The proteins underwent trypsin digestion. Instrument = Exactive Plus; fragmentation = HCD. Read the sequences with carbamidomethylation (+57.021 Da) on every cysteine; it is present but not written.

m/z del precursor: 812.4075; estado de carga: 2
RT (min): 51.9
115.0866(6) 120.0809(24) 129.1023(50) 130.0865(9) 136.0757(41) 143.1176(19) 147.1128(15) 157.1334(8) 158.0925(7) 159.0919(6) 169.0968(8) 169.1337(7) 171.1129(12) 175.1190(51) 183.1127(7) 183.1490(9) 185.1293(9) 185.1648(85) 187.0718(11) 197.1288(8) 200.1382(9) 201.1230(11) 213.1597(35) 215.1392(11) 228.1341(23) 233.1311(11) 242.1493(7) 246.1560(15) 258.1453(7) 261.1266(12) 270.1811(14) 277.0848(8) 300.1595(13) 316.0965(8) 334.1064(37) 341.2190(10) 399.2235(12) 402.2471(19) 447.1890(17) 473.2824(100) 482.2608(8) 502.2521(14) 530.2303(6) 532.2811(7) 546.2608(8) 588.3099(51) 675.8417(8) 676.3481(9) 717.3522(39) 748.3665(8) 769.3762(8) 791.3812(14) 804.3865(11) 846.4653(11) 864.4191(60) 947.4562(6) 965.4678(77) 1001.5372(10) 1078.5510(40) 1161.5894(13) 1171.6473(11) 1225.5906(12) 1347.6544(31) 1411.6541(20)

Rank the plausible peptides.
VIGEM(+15.99)LTFEDAGVAR
How sure: high
Close rivals: n/a

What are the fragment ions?
| m/z | ion |
|---|---|
| 120.0809 | imm F |
| 143.1176 | internal IG-CO |
| 158.0925 | y1-NH3 |
| 171.1129 | internal IG |
| 175.1190 | y1 |
| 185.1648 | a2 |
| 187.0718 | internal GE |
| 197.1288 | internal LT-H2O |
| 213.1597 | b2 |
| 215.1392 | internal LT |
| 228.1341 | internal AGV |
| 233.1311 | internal M(+15.99)L-CO |
| 246.1560 | y2 |
| 261.1266 | internal M(+15.99)L |
| 270.1811 | b3 |
| 277.0848 | internal EM(+15.99) |
| 316.0965 | internal GEM(+15.99)-H2O |
| 334.1064 | internal GEM(+15.99) |
| 399.2235 | b4 |
| 402.2471 | y4 |
| 447.1890 | internal IGEM(+15.99) |
| 473.2824 | y5 |
| 482.2608 | b5-CH4SO |
| 546.2608 | b5 |
| 588.3099 | y6 |
| 717.3522 | y7 |
| 864.4191 | y8 |
| 947.4562 | y9-H2O |
| 965.4678 | y9 |
| 1078.5510 | y10 |
| 1161.5894 | y11-CH4SO |
| 1225.5906 | y11 |
| 1347.6544 | y13-CH4SO |
| 1411.6541 | y13 |